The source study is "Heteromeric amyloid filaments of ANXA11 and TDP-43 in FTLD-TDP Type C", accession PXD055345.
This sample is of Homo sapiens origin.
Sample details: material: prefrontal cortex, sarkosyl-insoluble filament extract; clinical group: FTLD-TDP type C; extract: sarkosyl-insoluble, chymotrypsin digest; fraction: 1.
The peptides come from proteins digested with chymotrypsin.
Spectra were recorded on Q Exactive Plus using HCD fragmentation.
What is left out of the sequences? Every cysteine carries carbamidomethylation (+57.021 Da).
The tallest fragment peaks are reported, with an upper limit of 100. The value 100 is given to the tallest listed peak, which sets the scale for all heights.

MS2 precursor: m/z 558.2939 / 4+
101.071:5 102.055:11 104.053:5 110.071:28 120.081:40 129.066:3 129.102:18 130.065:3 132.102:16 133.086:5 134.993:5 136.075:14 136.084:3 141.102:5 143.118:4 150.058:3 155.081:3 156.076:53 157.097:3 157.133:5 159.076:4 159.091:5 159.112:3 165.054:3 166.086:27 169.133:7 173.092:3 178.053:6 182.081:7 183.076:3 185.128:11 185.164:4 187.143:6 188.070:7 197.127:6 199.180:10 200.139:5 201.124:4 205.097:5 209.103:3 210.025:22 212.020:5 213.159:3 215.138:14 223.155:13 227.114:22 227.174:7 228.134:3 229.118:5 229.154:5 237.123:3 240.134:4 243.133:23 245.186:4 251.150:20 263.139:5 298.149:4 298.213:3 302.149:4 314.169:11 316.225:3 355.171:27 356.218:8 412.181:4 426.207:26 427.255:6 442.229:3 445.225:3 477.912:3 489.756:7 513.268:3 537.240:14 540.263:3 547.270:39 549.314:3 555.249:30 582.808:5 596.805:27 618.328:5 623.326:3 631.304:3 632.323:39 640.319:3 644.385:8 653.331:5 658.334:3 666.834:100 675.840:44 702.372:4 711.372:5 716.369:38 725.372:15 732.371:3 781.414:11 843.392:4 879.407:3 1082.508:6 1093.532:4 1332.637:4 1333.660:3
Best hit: HISAREGQVDVASVLLEAGAAH (prob. 99%)
Formula: C95H156N30O32; Bonds covered: 13 of 21; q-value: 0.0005; Protein: Ankyrin-2 (ANK2, Q01484); Protein positions: 535-556; Specificity: one end was not made by the enzyme; Order not fixed by the main ion series: H1-I2, S3-V9
Annotated peaks: 156.076: y1, 227.114: y2, 298.149: y3, 355.171: y4, 426.207: y5, 555.249: y6, 781.414: y8, 251.150: b2, 489.756: b9 2+, 1093.532: b10, 547.270: b10 2+, 596.805: b11 2+, 632.323: b12 2+, 675.840: b13 2+, 725.372: b14 2+, 209.103: y2-H2O, 537.240: y6-H2O, 666.834: b13-H2O 2+, 716.369: b14-H2O 2+, 223.155: a2, 129.066: internal-AG, 159.076: internal-SA, 185.164: internal-VL-CO, 199.180: internal-LL-CO, 200.139: internal-QV-CO, 201.124: internal-IS, 213.159: internal-VL, 215.138: internal-LE-CO, 227.174: internal-LL, 228.134: internal-QV, 243.133: internal-LE, 314.169: internal-VDV, 356.218: internal-LLE, 427.255: internal-LLEA, 442.229: internal-QVDV, 101.071: immonium Q, 102.055: immonium E, 110.071: immonium H